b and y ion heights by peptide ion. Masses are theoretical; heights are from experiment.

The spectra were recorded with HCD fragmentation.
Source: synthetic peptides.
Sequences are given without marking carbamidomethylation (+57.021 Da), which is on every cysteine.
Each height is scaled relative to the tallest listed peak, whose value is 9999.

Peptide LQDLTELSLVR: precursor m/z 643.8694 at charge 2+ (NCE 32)
175.119:752 [y1]
242.150:2431 [b2]
274.187:291 [y2]
357.177:2949 [b3]
387.271:345 [y3]
470.261:109 [b4]
474.303:1213 [y4]
587.388:1709 [y5]
716.430:2070 [y6]
817.478:5053 [y7]
930.562:2488 [y8]
1045.589:9999 [y9]
1173.647:432 [y10]

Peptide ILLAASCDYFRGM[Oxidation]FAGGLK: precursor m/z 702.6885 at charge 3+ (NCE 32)
147.113:1307 [y1]
227.175:9999 [b2]
260.197:634 [y2]
317.218:596 [y3]
340.259:1821 [b3]
374.240:1443 [y4]
411.297:260 [b4]
445.277:315 [y5]
592.345:315 [y6]
631.821:1011 [y11++]
689.335:309 [y12++]
769.350:1136 [y13++]
812.866:3132 [y14++]
848.385:5883 [y15++]
883.903:8002 [y16++]
940.445:7885 [y17++]
996.987:1318 [y18++]

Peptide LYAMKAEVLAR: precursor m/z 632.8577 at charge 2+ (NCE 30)
175.119:1863 [y1]
246.156:333 [y2]
277.155:5615 [b2]
348.192:5952 [b3]
359.240:809 [y3]
393.745:1861 [y7++]
458.309:1105 [y4]
459.265:1870 [y8++]
494.784:5703 [y9++]
576.316:6381 [y10++]
587.351:2178 [y5]
658.388:9999 [y6]
678.364:297 [b6]
786.483:5849 [y7]
906.475:344 [b8]
917.524:4726 [y8]
988.561:8402 [y9]
1151.624:471 [y10]

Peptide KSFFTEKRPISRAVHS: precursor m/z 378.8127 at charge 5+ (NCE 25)
106.050:1639 [y1]
207.111:3142 [y4++]
243.109:213 [y2]
341.533:207 [y9+++]
363.203:2013 [b3]
384.232:2983 [y10+++]
427.246:4848 [y11+++]
433.746:514 [y8++]
441.247:4721 [b11+++]
460.928:9999 [y12+++]
509.951:6996 [y13+++]
549.982:480 [b14+++]
558.974:911 [y14+++]
575.844:424 [y10++]
640.365:386 [y11++]
690.889:655 [y12++]

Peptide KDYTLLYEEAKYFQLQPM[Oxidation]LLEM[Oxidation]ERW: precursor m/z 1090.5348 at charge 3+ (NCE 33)
205.097:504 [y1]
244.129:7262 [b2]
311.166:343 [b5++]
361.198:3767 [y2]
407.193:5361 [b3]
440.205:1104 [y6++]
490.241:4826 [y3]
508.240:2782 [b4]
570.265:372 [y8++]
618.791:6690 [y9++]
621.324:8064 [b5]
637.276:2118 [y4]
677.848:390 [b11++]
682.820:258 [y10++]
734.408:8824 [b6]
759.380:1492 [b12++]
766.319:4100 [y5]
832.914:853 [b13++]
879.403:4104 [y6]
896.943:1087 [b14++]
897.472:6133 [b7]
953.485:832 [b15++]
992.487:2957 [y7]
1017.515:1255 [b16++]
1022.505:369 [y15++]
1026.514:3049 [b8]
1058.024:440 [y16++]
1139.522:1073 [y8]
1155.557:3528 [b9]
1226.594:2357 [b10]
1236.575:9999 [y9]
1268.598:646 [y19++]
1354.689:436 [b11]
1364.634:1059 [y10]
1517.752:336 [b12]

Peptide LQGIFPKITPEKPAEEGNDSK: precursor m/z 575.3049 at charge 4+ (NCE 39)
147.113:3942 [y1]
234.145:6367 [y2]
242.150:3308 [b2]
299.171:3271 [b3]
349.172:611 [y3]
463.215:828 [y4]
473.709:3711 [y9++]
520.236:2785 [y5]
537.757:1262 [y10++]
548.281:597 [y15+++]
580.632:366 [y16+++]
649.279:2240 [y6]
650.804:1876 [y12++]
701.328:1814 [y13++]
778.321:2073 [y7]
849.358:3584 [y8]
870.444:851 [y16++]
943.978:417 [y17++]
946.411:9999 [y9]
1074.506:948 [y10]
1300.602:1349 [y12]
1401.649:447 [y13]

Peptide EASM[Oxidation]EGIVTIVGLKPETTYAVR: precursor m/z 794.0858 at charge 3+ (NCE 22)
175.119:497 [y1]
201.087:733 [b2]
288.119:344 [b3]
435.154:620 [b4]
468.743:438 [y8++]
532.790:889 [y9++]
564.197:818 [b5]
617.843:1893 [y11++]
667.377:1698 [y12++]
723.919:1848 [y13++]
734.303:728 [b7]
771.416:609 [b15++]
774.443:4763 [y14++]
823.977:9999 [y15++]
880.519:1952 [y16++]
909.030:9740 [y17++]
936.479:2580 [y8]
973.552:5595 [y18++]
1047.069:898 [y19++]
1090.585:2119 [y20++]
1146.571:993 [b11]

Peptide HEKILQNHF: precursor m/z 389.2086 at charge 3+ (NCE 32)
166.086:4956 [y1]
198.106:128 [b3++]
254.648:1516 [b4++]
267.109:9999 [b2]
303.145:5815 [y2]
311.190:781 [b5++]
329.669:307 [y5++]
375.219:203 [b6++]
395.204:4650 [b3]
417.188:2856 [y3]
432.240:698 [b7++]
450.259:155 [y7++]
500.770:1047 [b8++]
508.288:1717 [b4]
514.780:172 [y8++]
545.247:1799 [y4]
621.372:466 [b5]
658.331:2335 [y5]
749.430:297 [b6]
771.415:468 [y6]
863.473:668 [b7]

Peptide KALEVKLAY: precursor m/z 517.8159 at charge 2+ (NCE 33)
182.081:9999 [y1]
200.139:2631 [b2]
253.118:7779 [y2]
313.223:2922 [b3]
335.218:158 [b6++]
366.202:795 [y3]
391.760:1850 [b7++]
427.279:3866 [b8++]
442.266:1657 [b4]
494.297:4168 [y4]
541.334:6878 [b5]
593.366:2924 [y5]
669.429:3267 [b6]
722.408:1551 [y6]
782.513:2276 [b7]
835.492:2650 [y7]
853.551:991 [b8]
906.529:2129 [y8]

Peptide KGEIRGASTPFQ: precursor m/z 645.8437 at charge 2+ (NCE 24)
147.076:4956 [y1]
186.124:200 [b2]
294.145:720 [y2]
315.166:583 [b3]
391.198:8066 [y3]
428.250:159 [b4]
450.749:637 [b9++]
492.245:792 [y4]
499.275:2185 [b10++]
572.809:9999 [b11++]
579.277:236 [y5]
581.796:572 [y11++]
584.352:424 [b5]
707.336:199 [y7]
712.410:625 [b7]
799.442:463 [b8]
863.437:215 [y8]
900.490:5039 [b9]
976.521:662 [y9]
1105.564:277 [y10]
1144.611:4143 [b11]
1162.585:2392 [y11]

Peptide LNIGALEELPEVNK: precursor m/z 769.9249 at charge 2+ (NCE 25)
147.113:1002 [y1]
228.134:9999 [b2]
261.156:2651 [y2]
341.218:2110 [b3]
360.224:1044 [y3]
398.240:818 [b4]
469.277:1924 [b5]
489.267:385 [y4]
571.309:287 [y10++]
582.361:1123 [b6]
586.320:8510 [y5]
599.819:164 [y11++]
656.361:3208 [y12++]
699.404:2438 [y6]
711.404:896 [b7]
713.383:633 [y13++]
828.446:3025 [y7]
840.446:1007 [b8]
953.530:1178 [b9]
957.489:4995 [y8]
1070.573:4338 [y9]
1141.610:1643 [y10]
1198.631:6254 [y11]
1278.694:443 [b12]
1311.715:1459 [y12]

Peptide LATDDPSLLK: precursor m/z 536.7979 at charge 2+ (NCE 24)
147.113:768 [y1]
185.128:9198 [b2]
260.197:611 [y2]
279.186:11 [y5++]
286.176:1116 [b3]
336.700:18 [y6++]
373.281:124 [y3]
394.213:34 [y7++]
401.203:383 [b4]
444.737:3598 [y8++]
460.313:106 [y4]
480.256:682 [y9++]
516.230:635 [b5]
557.366:3535 [y5]
672.393:1493 [y6]
700.315:52 [b7]
787.420:2057 [y7]
813.399:183 [b8]
888.467:9999 [y8]
926.483:153 [b9]
959.504:2527 [y9]

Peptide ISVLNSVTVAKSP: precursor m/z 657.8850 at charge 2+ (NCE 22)
116.071:6103 [y1]
201.123:3606 [b2]
203.103:8759 [y2]
300.192:2278 [b3]
331.198:3454 [y3]
402.235:3315 [y4]
413.276:1993 [b4]
600.353:9999 [b12++]
602.351:4055 [y6]
701.419:844 [y7]
713.419:948 [b7]
788.451:2368 [y8]
902.494:4577 [y9]
913.535:2097 [b9]
984.572:2241 [b10]
1015.578:2971 [y10]
1112.667:2400 [b11]
1114.647:978 [y11]
1199.699:5737 [b12]